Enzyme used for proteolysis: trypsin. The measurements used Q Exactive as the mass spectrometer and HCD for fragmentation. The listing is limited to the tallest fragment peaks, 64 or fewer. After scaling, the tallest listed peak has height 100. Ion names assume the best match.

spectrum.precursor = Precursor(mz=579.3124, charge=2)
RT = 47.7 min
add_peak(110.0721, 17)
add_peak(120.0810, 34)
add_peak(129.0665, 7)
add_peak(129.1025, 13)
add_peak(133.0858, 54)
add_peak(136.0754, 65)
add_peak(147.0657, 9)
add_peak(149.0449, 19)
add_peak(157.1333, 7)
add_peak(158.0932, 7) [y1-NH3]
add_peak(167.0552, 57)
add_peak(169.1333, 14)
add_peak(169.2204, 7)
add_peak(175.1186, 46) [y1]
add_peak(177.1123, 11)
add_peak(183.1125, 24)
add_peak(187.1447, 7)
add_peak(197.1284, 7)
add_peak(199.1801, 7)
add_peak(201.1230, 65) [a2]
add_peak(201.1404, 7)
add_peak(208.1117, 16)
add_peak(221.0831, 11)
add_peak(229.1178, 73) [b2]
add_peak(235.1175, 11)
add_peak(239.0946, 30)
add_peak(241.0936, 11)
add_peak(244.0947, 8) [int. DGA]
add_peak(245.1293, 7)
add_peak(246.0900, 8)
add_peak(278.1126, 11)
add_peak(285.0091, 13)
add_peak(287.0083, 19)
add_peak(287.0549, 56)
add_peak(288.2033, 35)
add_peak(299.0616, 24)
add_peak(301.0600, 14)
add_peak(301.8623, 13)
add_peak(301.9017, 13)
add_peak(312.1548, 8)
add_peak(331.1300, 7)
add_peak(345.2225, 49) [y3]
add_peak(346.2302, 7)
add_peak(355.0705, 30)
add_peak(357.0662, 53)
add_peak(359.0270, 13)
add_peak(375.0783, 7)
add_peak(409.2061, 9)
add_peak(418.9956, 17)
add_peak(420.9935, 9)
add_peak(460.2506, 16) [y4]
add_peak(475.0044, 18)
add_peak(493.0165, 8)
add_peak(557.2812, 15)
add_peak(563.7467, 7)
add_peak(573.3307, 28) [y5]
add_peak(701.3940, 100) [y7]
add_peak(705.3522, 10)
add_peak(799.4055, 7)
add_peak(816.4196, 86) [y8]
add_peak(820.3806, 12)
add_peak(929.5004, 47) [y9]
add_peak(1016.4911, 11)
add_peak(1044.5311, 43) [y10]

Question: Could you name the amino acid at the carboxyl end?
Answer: R, arginine.

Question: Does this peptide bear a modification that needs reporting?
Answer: No, none.

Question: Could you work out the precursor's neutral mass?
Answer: It is 1156.610 Da, since (m/z − 1.00728) × 2 gives that value.

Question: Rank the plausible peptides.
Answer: IDLDGALDAVR
Conf.: 0.99

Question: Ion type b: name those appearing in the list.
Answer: b2.

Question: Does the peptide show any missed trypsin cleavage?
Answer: No, none.